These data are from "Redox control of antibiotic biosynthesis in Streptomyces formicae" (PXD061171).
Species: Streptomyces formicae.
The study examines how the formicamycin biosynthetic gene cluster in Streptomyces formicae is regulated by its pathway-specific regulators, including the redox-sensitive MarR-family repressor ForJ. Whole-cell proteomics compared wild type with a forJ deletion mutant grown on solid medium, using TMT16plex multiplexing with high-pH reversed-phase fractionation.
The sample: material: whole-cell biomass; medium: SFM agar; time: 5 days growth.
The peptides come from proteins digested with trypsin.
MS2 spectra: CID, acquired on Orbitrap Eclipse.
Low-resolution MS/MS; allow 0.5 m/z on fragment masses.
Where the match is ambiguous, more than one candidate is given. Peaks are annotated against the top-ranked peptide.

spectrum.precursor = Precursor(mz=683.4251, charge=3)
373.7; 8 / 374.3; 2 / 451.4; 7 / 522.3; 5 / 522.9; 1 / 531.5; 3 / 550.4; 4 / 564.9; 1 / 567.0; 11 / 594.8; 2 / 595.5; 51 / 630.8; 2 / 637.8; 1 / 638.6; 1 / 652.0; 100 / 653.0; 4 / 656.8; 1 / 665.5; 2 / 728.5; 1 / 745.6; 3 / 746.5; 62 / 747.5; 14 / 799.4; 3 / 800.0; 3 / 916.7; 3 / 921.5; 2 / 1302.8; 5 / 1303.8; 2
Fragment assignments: y4^2+ (373.7), y1 (451.4), b8-H2O^2+ (522.3), b8^2+ (531.5), y2 (550.4), b9^2+ (567.0), b10^2+ (595.5), b11^2+ (652.0), y4 (746.5), y4 13C (747.5), b14^2+ (799.4), y6 (916.7), b11 (1302.8), b11 13C (1303.8)
Proposed sequence: (+304.21)-TALDALTAAGIPVVK(+304.21) (very likely, 90%)
Mods: a TMTpro tag on the N-terminus and a TMTpro tag on K15
Theoretical neutral mass: 2047.2538 Da
Precursor error: -0.2 ppm
Explained intensity: 92%
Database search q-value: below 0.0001
Protein match: Xylose isomerase-like TIM barrel domain-containing protein (KY5_6938, A0A291QKC0)
Protein positions: 226-240
Neutral mass: 2047.253 Da
Residues whose order the peaks leave open: T1-A8, P12-V13